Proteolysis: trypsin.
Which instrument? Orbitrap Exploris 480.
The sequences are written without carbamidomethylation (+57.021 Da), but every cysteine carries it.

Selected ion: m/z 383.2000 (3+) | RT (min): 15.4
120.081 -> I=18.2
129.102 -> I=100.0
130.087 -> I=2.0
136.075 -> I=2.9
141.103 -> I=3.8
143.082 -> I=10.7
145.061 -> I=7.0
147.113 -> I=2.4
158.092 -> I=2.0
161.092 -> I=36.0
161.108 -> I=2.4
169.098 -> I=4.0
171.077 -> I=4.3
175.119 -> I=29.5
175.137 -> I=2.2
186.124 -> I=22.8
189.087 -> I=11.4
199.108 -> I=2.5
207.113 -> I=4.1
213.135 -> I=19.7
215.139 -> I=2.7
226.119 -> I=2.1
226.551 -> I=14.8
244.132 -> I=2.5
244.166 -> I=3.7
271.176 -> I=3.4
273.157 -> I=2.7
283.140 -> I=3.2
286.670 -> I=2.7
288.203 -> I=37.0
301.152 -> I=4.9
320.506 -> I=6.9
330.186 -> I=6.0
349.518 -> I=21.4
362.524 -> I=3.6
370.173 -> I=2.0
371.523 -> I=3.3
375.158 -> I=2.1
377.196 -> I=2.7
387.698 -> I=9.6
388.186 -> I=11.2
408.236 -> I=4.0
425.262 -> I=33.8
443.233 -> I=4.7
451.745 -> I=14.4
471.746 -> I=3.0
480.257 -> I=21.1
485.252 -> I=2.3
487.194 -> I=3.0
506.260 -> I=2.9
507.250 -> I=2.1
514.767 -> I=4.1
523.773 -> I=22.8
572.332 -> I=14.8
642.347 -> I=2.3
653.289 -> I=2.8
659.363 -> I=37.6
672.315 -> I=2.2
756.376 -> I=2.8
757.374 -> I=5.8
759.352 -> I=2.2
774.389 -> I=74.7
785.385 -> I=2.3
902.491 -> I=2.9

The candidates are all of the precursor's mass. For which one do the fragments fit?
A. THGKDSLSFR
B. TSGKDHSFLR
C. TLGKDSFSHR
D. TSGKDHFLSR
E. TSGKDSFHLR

Answer E: TSGKDSFHLR. Number of matched b and y ions: 2 for A, 11 for B, 3 for C, 10 for D and 15 for E.

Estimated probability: 99%
Matched peaks:
immonium F: 120.081
internal SG: 145.061
y1-NH3+: 158.092
a2+: 161.092
b2-H2O+: 171.077
y1+: 175.119
internal GK: 186.124
b2+: 189.087
y3++: 213.135
y2-NH3+: 271.176
internal SGK: 273.157
y4++: 286.670
y2+: 288.203
internal GKD: 301.152
y8+++: 320.506
y5++: 330.186
y9+++: 349.518
prec-H2O+++: 377.196
y6++: 387.698
internal SGKD: 388.186
y3-NH3+: 408.236
y3+: 425.262
y7-NH3++: 443.233
y7++: 451.745
y8-NH3++: 471.746
y8++: 480.257
internal SFHL: 485.252
internal DSFH: 487.194
y9-H2O++: 514.767
y9++: 523.773
y4+: 572.332
y5+: 659.363
y6-H2O+: 756.376
y6+: 774.389
y7+: 902.491